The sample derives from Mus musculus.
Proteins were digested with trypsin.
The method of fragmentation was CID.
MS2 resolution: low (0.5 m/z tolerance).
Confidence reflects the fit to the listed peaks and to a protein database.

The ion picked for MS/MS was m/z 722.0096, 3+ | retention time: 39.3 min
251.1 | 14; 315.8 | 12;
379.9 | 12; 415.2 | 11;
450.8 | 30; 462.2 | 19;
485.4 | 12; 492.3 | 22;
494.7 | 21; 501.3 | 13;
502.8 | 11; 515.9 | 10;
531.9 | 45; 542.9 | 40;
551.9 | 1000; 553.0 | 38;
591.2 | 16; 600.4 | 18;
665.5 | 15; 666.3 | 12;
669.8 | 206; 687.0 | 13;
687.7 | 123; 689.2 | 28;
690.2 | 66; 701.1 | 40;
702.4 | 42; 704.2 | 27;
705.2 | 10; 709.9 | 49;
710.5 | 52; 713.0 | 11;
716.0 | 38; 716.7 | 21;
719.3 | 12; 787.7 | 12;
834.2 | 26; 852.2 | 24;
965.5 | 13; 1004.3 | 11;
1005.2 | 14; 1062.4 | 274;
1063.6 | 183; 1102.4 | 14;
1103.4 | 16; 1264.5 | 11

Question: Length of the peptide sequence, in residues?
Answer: 17 residues long.

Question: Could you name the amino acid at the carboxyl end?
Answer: R (arginine).

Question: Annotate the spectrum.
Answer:
| m/z | ion |
|---|---|
| 834.2 | y7 |
| 1062.4 | y9 +PM |
| 531.9 | y9²⁺ |
| 1264.5 | y11 +SD |
| 704.2 | y13²⁺ +AA |
| 450.8 | b6²⁺ |
| 551.9 | b8²⁺ +SD |
| 852.2 | b13²⁺ |
| 542.9 | b8-H2O²⁺ |
| 716.0 | p-H2O³⁺ |
| 1063.6 | y9 M+1 |

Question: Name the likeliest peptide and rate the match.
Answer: [TMT6plex]-RDEQAASDPMDQETVSR (99%)

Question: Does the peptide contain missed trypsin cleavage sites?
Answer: Count: 1. Location: after R1.

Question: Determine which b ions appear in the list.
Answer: b6, b8 and b13.